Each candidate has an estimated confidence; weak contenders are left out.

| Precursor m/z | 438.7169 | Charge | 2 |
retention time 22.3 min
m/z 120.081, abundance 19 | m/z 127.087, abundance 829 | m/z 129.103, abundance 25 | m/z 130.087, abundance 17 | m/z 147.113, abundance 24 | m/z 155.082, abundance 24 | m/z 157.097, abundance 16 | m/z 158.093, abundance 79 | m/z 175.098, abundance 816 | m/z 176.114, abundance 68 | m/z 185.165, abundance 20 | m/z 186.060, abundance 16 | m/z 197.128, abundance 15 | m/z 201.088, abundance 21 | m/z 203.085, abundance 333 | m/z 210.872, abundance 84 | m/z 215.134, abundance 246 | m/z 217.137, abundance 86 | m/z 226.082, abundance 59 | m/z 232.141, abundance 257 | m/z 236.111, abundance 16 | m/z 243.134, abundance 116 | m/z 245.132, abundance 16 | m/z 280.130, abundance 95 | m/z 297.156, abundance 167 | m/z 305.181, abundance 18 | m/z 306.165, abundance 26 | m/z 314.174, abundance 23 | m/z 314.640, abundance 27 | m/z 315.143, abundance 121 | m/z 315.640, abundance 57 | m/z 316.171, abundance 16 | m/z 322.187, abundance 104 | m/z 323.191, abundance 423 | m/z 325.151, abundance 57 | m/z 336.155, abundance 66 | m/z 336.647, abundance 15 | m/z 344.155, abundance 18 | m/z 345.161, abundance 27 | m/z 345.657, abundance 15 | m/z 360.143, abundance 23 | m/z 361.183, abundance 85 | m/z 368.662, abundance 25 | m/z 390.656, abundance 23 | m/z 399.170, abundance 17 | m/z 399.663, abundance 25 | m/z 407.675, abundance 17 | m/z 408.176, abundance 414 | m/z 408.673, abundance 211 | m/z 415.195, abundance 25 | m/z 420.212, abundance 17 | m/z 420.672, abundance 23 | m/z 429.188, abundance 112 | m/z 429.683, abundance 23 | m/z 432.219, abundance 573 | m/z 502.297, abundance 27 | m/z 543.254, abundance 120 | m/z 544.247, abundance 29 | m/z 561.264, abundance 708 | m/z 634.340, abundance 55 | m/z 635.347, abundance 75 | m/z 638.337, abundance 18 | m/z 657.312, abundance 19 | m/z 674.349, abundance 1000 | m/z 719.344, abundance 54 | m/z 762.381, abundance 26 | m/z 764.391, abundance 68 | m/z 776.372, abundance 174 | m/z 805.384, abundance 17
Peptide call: AMLEAEGR (very high, 99%)
Modifications: none
Elemental formula: C35H61N11O13S
Calculated monoisotopic mass: 875.4171 Da
Precursor mass error: +2.4 ppm
Species: Brucella abortus
Order taken from the database: G7-R8
Identified fragments: 232.141 (y2), 361.183 (y3), 432.219 (y4), 561.264 (y5), 674.349 (y6), 805.384 (y7), 203.085 (b2), 316.171 (b3), 158.093 (y1-NH3), 344.155 (y3-NH3), 415.195 (y4-NH3), 543.254 (y5-H2O), 657.312 (y6-NH3), 314.174 (int. LEA)

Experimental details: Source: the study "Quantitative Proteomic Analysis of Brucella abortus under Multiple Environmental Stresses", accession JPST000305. The sample originates from Brucella abortus. Sample conditions: strain: 104-M; material: cells. Proteins were proteolysed with trypsin. Acquisition was done on Q Exactive.